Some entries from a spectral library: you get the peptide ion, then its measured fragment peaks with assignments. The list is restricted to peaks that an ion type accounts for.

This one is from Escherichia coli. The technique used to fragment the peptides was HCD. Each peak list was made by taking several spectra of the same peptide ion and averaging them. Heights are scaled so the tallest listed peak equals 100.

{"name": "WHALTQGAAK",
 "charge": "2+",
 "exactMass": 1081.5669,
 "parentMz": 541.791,
 "peak_mz": [86.097, 129.102, 84.081, 110.071, 147.113, 324.145, 159.092, 130.086, 448.750, 759.438, 84.045, 101.071, 218.149, 533.279, 575.313, 395.182, 346.208, 201.124, 688.396],
 "rel": [100, 59, 55, 53, 40, 36, 30, 26, 20, 15, 15, 13, 12, 10, 10, 9, 9, 6, 5],
 "ann": ["Imm-L/I", "y1-H2O", "Imm-K-NH3", "Imm-H", "y1", "b2", "Imm-W", "y1-NH3", "y9++", "y8", "Imm-Q-NH3", "Imm-Q", "y2", "precursor-NH3++", "y6", "b3", "y4", "y2-NH3", "y7"]}
Confidence: 0.99

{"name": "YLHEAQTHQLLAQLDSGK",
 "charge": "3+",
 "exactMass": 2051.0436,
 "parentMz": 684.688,
 "peak_mz": [110.071, 136.076, 129.102, 147.113, 291.167, 204.135, 249.160, 130.086, 101.071, 406.194, 414.214, 718.373, 267.109, 519.279, 554.763, 201.124, 831.459, 200.103, 239.115, 944.544, 102.055, 251.151, 630.315, 647.338, 186.124, 611.307, 242.150, 543.256, 199.181, 227.176, 466.204, 629.325, 214.156, 229.119],
 "rel": [100, 71, 41, 40, 36, 30, 28, 24, 20, 20, 18, 17, 16, 14, 13, 13, 13, 12, 10, 10, 9, 9, 9, 8, 8, 8, 7, 7, 7, 6, 6, 6, 6, 6],
 "ann": ["Imm-H", "Imm-Y", "y1-H2O", "y1", "y3", "y2", "a2", "y1-NH3", "Imm-Q", "y4", "b3", "y7", "int. HE", "y5", "b9++", "int. LD-CO", "y8", "int. AQ", "int. TH", "y9", "Imm-E", "int. LH", "y6-NH3", "y6", "y2-H2O", "b10++", "int. QL", "b4", "int. LL-CO", "int. LL", "int. HEAQ", "y6-H2O", "int. QL-CO", "int. LD"]}
Confidence: 0.99